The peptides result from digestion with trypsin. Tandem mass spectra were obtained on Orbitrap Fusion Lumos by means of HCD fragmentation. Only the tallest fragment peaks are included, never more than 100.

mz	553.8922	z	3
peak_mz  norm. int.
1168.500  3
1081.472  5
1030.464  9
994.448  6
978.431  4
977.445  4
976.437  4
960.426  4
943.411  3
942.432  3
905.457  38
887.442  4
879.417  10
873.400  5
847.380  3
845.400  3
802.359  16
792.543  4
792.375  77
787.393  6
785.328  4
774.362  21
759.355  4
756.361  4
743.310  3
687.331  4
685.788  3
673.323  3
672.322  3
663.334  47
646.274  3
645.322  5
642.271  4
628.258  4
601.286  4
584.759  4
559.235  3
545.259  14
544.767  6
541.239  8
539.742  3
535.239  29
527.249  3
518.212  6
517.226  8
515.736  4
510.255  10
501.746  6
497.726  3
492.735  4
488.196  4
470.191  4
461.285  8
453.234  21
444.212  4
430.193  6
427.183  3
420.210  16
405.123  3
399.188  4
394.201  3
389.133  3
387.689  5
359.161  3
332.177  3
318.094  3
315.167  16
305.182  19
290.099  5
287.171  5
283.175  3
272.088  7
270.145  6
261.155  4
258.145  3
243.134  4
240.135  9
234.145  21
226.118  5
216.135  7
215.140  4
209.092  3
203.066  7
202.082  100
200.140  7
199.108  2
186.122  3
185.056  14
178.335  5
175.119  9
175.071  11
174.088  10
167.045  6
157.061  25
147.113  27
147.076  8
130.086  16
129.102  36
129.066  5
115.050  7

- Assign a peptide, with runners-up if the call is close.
  SSDSDSSDSESDTGKR, 99%

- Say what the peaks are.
  147.076: a2 | 157.061: b2-H2O | 175.071: b2 | 175.119: y1 | 272.088: b3-H2O | 287.171: int(TGK) | 290.099: b3 | 318.094: int(DSD) | 332.177: y6++ | 387.689: y7-H2O++ | 405.123: int(SDSD) | 461.285: y4 | 497.726: y9++ | 541.239: y10++ | 584.759: y11++ | 642.271: y12++ | 645.322: y6-H2O | 663.334: y6 | 685.788: y13++ | 743.310: y14++ | 774.362: y7-H2O | 792.375: y7 | 879.417: y8 | 976.437: y9-H2O | 977.445: y9-H2O isotope | 994.448: y9 | 1081.472: y10 | 1168.500: y11

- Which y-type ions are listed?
  y1, y4, y6, y7, y8, y9, y10, y11, y12, y13 and y14.